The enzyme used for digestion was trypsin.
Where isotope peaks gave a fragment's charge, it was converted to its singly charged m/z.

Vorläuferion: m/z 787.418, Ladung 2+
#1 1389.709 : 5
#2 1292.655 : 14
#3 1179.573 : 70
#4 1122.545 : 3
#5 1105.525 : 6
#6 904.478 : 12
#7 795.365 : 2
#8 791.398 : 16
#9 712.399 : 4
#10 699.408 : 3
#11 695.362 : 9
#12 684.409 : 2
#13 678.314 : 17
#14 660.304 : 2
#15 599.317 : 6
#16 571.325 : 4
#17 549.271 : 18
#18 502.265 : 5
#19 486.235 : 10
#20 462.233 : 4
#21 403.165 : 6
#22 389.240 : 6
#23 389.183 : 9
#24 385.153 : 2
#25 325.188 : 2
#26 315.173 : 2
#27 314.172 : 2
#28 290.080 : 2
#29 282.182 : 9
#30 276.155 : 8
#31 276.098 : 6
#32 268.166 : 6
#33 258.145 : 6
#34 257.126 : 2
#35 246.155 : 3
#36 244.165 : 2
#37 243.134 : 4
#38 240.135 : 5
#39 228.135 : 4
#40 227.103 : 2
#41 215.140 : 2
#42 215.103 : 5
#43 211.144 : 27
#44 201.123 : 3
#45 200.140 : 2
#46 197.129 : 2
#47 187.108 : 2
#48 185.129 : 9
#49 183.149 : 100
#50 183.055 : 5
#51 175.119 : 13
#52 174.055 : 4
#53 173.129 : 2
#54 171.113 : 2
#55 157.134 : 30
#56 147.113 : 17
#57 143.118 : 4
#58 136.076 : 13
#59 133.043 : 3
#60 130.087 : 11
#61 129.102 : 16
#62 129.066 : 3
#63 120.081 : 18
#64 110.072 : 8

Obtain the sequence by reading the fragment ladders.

For precursor m/z 787.418 and charge 2+: neutral mass 1572.821 Da.

y series, reading in from the C-terminus, initial value water plus a proton (19.018):
y1 147.113: +128.095 = K
y2 276.155: +129.042 = E
y3 389.240: +113.085 = L/I
y4 549.271: +160.031 = C(+57.02)
y5 678.314: +129.043 = E
y6 791.398: +113.084 = L/I
y7 904.478: +113.080 = L/I
y 1122.545: +218.067 = a gap that fits A + M(+15.99), or M + S (order open)
y 1179.573: +57.028 = G
y 1292.655: +113.082 = L/I
y 1389.709: +97.054 = P
From the last y ion to the intact peptide (MH+): 184.12 = a gap that fits A + L/I (order open)

b series from the N-terminal end, starting value H+ (1.007):
b2 185.129: +184.122 = a gap that fits A + L/I (order open)
b3 282.182: +97.053 = P

From these steps alone: <184.122>PLG<218.067>LLEC[Carbamidomethyl]LEK. Read L as L or I.

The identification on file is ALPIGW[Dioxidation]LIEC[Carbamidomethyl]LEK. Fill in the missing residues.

The gap of 184.122 is AL, calculated 184.121.
The gap of 218.067 is W[Dioxidation], calculated 218.069.
Peptide mass: 1572.822 Da (calculated).

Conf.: high
Fragment assignments:
y1-H2O 129.102
y1-NH3 130.087
imm(C(cam)) 133.043
internal-IG-CO 143.118
y1 147.113
a2 157.134
internal-IG 171.113
internal-LP-CO 183.149
b2 185.129
internal-LP 211.144
internal-IE-CO 215.140
internal-IE 243.134
y2-H2O 258.145
internal-PIG 268.166
internal-GW[Dioxidation] 276.098
y2 276.155
b3 282.182
internal-EC[Carbamidomethyl] 290.080
internal-IEC[Carbamidomethyl]-H2O 385.153
internal-IGW[Dioxidation] 389.183
y3 389.240
internal-IEC[Carbamidomethyl] 403.165
internal-PIGW[Dioxidation] 486.235
internal-IGW[Dioxidation]L 502.265
y4 549.271
internal-PIGW[Dioxidation]L 599.317
y5-H2O 660.304
y5 678.314
y11++ 695.362
internal-PIGW[Dioxidation]LI 712.399
y6 791.398
y7 904.478
y8-NH3 1105.525
y8 1122.545
y9 1179.573
y10 1292.655
y11 1389.709